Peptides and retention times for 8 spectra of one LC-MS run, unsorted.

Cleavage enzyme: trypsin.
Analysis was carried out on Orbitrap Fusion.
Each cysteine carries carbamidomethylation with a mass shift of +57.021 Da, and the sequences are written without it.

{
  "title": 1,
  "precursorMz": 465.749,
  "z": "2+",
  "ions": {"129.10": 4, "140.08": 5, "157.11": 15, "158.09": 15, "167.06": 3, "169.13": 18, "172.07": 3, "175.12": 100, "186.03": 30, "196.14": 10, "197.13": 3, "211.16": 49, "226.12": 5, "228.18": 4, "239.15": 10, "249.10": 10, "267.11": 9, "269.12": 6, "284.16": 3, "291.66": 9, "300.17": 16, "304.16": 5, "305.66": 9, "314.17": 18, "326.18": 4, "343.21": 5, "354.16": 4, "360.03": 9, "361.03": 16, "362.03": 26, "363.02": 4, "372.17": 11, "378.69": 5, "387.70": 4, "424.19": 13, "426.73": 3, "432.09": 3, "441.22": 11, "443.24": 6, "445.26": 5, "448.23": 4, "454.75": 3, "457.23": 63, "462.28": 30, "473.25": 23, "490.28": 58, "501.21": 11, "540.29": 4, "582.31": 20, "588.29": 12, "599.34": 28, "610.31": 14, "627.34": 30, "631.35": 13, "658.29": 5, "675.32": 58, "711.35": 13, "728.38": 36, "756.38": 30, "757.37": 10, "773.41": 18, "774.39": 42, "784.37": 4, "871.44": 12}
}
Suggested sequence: RVSFHER
How sure: secure
Annotation:
- y(1)-H2O, 157.11
- y(1)-NH3, 158.09
- y(1), 175.12
- a(2), 228.18
- b(2)-NH3, 239.15
- internal HE-H2O, 249.10
- internal HE, 267.11
- y(2), 304.16
- b(5)-NH3++, 305.66
- b(5)++, 314.17
- b(3)-NH3, 326.18
- b(3), 343.21
- internal SFH-H2O, 354.16
- internal SFH, 372.17
- b(6)++, 378.69
- y(6)++, 387.70
- y(3)-NH3, 424.19
- y(3), 441.22
- precursor-NH3++, 457.23
- a(4), 462.28
- b(4)-NH3, 473.25
- b(4), 490.28
- internal SFHE, 501.21
- y(4), 588.29
- a(5), 599.34
- b(5)-NH3, 610.31
- b(5), 627.34
- y(5)-NH3, 658.29
- y(5), 675.32
- a(6), 728.38
- b(6), 756.38
- y(6)-NH3, 757.37
- y(6), 774.39
RT (min): 23.2

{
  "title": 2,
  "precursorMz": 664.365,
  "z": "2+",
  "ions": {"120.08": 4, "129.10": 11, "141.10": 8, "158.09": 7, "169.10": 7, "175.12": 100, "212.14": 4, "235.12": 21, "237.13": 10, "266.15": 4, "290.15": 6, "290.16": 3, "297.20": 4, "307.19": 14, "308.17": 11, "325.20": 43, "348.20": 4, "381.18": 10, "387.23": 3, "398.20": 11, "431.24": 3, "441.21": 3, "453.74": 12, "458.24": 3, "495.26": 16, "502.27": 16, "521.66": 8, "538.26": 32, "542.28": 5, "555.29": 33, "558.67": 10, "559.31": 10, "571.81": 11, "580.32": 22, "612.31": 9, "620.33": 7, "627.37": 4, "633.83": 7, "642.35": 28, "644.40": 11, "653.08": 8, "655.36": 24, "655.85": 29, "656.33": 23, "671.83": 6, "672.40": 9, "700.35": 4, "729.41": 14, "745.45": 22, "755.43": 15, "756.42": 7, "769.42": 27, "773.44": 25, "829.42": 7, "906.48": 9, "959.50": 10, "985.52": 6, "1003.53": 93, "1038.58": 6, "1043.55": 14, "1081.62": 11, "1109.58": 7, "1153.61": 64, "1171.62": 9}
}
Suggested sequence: APRPHLTPPADR
How sure: secure
Annotation:
- a(2), 141.10
- y(1)-NH3, 158.09
- b(2), 169.10
- y(1), 175.12
- internal PH, 235.12
- internal PPA, 266.15
- y(2), 290.15
- a(3), 297.20
- b(3)-H2O, 307.19
- b(3)-NH3, 308.17
- b(3), 325.20
- internal PHL, 348.20
- internal PPAD, 381.18
- b(7)++, 387.23
- y(4)-NH3, 441.21
- y(8)++, 453.74
- y(4), 458.24
- y(9)++, 502.27
- y(5)-NH3, 538.26
- b(5)-NH3, 542.28
- y(5), 555.29
- b(5), 559.31
- y(10)-NH3++, 571.81
- y(10)++, 580.32
- y(11)-NH3++, 620.33
- a(6), 644.40
- precursor-H2O++, 655.36
- precursor-NH3++, 655.85
- y(6), 656.33
- b(6), 672.40
- a(7), 745.45
- b(7)-H2O, 755.43
- b(7)-NH3, 756.42
- y(7), 769.42
- b(7), 773.44
- y(8), 906.48
- y(9)-H2O, 985.52
- y(9), 1003.53
- b(10), 1038.58
- b(11), 1153.61
RT (min): 25.4

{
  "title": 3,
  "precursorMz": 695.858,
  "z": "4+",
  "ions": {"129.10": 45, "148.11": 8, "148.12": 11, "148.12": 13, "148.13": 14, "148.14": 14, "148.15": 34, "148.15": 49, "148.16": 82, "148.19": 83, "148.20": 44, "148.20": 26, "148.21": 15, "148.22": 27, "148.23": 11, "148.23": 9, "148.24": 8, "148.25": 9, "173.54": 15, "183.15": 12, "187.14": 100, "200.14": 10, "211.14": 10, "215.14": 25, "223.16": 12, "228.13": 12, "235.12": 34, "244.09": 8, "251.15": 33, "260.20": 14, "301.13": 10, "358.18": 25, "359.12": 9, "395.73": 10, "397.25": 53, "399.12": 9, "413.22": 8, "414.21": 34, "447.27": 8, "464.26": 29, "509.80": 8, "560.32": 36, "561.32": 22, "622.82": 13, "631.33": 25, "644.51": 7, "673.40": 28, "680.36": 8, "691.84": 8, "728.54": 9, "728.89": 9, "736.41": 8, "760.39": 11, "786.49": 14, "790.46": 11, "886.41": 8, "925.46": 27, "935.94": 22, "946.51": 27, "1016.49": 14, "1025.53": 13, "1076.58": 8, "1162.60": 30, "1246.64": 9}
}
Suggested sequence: KTPHLVNLNEDPLM[+15.9949]SECLLYHIK
How sure: secure
Annotation:
- y(1)-H2O, 129.10
- y(2), 260.20
- internal PLM[+15.9949], 358.18
- internal NED, 359.12
- b(7)++, 395.73
- y(3), 397.25
- internal LYH, 414.21
- internal PHLV, 447.27
- b(4), 464.26
- y(4), 560.32
- internal PHLVN, 561.32
- b(11)-NH3++, 622.82
- b(11)++, 631.33
- y(5), 673.40
- y(12)++, 760.39
- y(6), 786.49
- b(7), 790.46
- y(7), 946.51
- y(9), 1162.60
RT (min): 37.9

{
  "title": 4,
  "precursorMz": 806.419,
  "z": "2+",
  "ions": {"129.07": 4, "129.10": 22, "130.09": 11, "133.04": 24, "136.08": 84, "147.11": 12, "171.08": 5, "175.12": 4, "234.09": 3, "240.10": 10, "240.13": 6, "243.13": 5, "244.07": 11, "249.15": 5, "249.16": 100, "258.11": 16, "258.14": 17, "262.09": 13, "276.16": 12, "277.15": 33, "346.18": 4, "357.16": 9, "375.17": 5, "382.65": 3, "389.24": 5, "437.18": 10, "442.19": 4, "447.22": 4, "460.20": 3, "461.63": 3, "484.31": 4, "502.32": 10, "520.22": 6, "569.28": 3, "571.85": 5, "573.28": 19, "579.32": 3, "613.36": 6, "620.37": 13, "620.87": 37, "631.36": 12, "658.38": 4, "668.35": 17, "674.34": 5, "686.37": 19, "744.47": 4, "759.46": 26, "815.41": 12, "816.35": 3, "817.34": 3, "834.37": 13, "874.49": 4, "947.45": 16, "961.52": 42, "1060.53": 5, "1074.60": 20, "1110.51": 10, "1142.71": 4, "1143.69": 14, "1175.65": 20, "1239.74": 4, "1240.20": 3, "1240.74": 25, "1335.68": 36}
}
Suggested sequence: YICTISDKELLEK
How sure: secure
Annotation:
- y(1)-H2O, 129.10
- y(1)-NH3, 130.09
- immonium C(cam), 133.04
- immonium Y, 136.08
- y(1), 147.11
- internal CT-CO, 234.09
- internal EL, 243.13
- internal CT-H2O, 244.07
- a(2), 249.16
- y(2)-H2O, 258.14
- internal CT, 262.09
- y(2), 276.16
- b(2), 277.15
- internal ICT-H2O, 357.16
- internal ICT, 375.17
- y(3), 389.24
- b(3), 437.18
- internal SDKE, 460.20
- y(4)-H2O, 484.31
- y(4), 502.32
- b(4)-H2O, 520.22
- y(10)-H2O++, 579.32
- y(5)-H2O, 613.36
- y(5), 631.36
- y(11)++, 668.35
- y(6), 759.46
- y(7), 874.49
- y(8), 961.52
- y(9), 1074.60
- b(9), 1110.51
- y(10), 1175.65
- y(11), 1335.68
RT (min): 33.0

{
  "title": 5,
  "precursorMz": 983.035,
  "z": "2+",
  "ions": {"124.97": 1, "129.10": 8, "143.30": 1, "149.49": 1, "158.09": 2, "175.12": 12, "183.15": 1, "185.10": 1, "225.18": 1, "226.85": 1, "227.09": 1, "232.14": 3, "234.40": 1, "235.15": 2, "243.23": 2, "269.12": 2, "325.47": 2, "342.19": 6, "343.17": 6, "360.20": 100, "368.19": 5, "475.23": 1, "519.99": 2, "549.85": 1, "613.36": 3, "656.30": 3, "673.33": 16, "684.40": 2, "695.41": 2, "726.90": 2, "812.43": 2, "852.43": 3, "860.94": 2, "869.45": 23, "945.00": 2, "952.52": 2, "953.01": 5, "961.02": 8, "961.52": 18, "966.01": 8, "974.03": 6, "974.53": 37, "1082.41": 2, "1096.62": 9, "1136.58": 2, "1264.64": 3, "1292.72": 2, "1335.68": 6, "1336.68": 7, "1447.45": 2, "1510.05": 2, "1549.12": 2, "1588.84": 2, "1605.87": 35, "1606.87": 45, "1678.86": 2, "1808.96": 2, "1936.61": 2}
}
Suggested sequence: KVNATVAQQRPVPTDQGR
How sure: secure
Annotation:
- y(1)-NH3, 158.09
- y(1), 175.12
- y(2), 232.14
- y(3)-H2O, 342.19
- y(3)-NH3, 343.17
- y(3), 360.20
- y(4), 475.23
- b(6), 613.36
- y(6)-NH3, 656.30
- y(6), 673.33
- b(7), 684.40
- b(13)++, 695.41
- y(15)++, 812.43
- y(8)-NH3, 852.43
- y(16)-NH3++, 860.94
- y(8), 869.45
- precursor-H2O++, 974.03
- precursor-NH3++, 974.53
- b(10), 1096.62
- y(10)-NH3, 1136.58
- y(11)-NH3, 1264.64
- y(12)-NH3, 1335.68
- y(12)-NH3 isotope, 1336.68
- b(15)-NH3, 1588.84
- b(15), 1605.87
- b(15) isotope, 1606.87
RT (min): 25.0

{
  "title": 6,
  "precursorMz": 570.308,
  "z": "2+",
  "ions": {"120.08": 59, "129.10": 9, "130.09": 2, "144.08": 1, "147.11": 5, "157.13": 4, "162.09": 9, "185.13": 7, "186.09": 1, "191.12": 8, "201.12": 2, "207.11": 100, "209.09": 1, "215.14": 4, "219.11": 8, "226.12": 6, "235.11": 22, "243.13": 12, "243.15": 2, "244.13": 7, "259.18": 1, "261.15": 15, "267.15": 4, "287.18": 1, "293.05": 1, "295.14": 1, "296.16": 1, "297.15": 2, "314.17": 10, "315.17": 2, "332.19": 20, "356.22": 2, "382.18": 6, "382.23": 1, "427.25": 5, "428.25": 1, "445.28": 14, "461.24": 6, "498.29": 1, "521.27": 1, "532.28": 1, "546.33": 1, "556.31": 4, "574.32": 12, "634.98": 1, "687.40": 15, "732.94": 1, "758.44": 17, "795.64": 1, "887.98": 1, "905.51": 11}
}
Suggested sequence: SFFALELANK
How sure: secure
Annotation:
- immonium F, 120.08
- y(1)-H2O, 129.10
- y(1)-NH3, 130.09
- y(1), 147.11
- internal AL-CO, 157.13
- internal AL, 185.13
- internal AN, 186.09
- internal FA-CO, 191.12
- a(2), 207.11
- internal LE-CO, 215.14
- internal FA, 219.11
- b(2), 235.11
- internal LE, 243.13
- y(2)-H2O, 243.15
- y(2)-NH3, 244.13
- y(2), 261.15
- internal FF-CO, 267.15
- internal FF, 295.14
- internal ALE-H2O, 296.16
- internal ALE, 314.17
- y(3)-NH3, 315.17
- y(3), 332.19
- internal LEL, 356.22
- b(3), 382.18
- internal ALEL, 427.25
- y(4)-NH3, 428.25
- y(4), 445.28
- internal FALE, 461.24
- y(5)-H2O, 556.31
- y(5), 574.32
- y(6), 687.40
- y(7), 758.44
- y(8), 905.51
RT (min): 41.1

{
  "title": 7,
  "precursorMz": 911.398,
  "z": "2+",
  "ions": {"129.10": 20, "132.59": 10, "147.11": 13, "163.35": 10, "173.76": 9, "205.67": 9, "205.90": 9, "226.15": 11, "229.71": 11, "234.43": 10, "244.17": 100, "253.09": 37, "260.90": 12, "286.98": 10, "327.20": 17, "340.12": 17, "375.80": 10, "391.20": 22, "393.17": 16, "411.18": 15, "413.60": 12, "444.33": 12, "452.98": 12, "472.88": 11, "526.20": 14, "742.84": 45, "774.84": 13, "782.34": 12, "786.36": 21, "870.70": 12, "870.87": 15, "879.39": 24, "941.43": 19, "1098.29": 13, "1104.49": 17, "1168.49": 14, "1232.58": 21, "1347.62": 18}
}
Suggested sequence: WSHDKYNENEQM[+15.9949]PK
How sure: secure
Annotation:
- y(1)-H2O, 129.10
- y(1), 147.11
- y(2)-H2O, 226.15
- y(2), 244.17
- y(3)-CH4SO, 327.20
- internal SHD, 340.12
- y(3), 391.20
- b(3)-H2O, 393.17
- b(3), 411.18
- b(4), 526.20
- y(12)-CH4SO++, 742.84
- y(12)++, 774.84
- precursor-CH4SO++, 879.39
- y(8)-CH4SO, 941.43
- y(9)-CH4SO, 1104.49
- y(9), 1168.49
- y(10)-CH4SO, 1232.58
- y(11)-CH4SO, 1347.62
RT (min): 24.0

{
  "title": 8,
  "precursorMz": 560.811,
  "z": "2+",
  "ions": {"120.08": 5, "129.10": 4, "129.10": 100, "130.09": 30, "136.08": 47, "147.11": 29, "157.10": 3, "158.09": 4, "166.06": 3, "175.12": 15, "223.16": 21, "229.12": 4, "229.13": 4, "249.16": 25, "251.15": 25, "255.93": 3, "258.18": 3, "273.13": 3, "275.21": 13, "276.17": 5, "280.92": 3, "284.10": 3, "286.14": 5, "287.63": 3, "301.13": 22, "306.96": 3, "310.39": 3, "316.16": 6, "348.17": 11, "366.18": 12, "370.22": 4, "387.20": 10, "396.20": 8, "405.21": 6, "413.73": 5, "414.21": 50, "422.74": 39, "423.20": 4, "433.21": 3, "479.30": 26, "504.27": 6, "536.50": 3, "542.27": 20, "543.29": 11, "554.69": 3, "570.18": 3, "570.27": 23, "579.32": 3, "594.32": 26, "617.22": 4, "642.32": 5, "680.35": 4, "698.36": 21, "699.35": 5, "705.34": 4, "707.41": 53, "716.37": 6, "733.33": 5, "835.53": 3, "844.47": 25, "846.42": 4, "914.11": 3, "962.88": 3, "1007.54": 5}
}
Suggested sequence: LYHLDGFKK
How sure: secure
Annotation:
- immonium F, 120.08
- y(1)-H2O, 129.10
- y(1)-NH3, 130.09
- immonium Y, 136.08
- y(1), 147.11
- internal HL-CO, 223.16
- internal LD, 229.12
- a(2), 249.16
- internal HL, 251.15
- y(2)-NH3, 258.18
- internal YH-CO, 273.13
- y(2), 275.21
- internal FK, 276.17
- internal LDG, 286.14
- internal YH, 301.13
- internal HLD, 366.18
- b(3)-H2O, 396.20
- y(7)-H2O++, 413.73
- b(3), 414.21
- y(7)++, 422.74
- internal HLDG, 423.20
- internal LDGF, 433.21
- y(4), 479.30
- y(8)++, 504.27
- y(5), 594.32
- b(5), 642.32
- b(6), 699.35
- y(6), 707.41
- y(7), 844.47
- b(7), 846.42
- y(8), 1007.54
RT (min): 29.0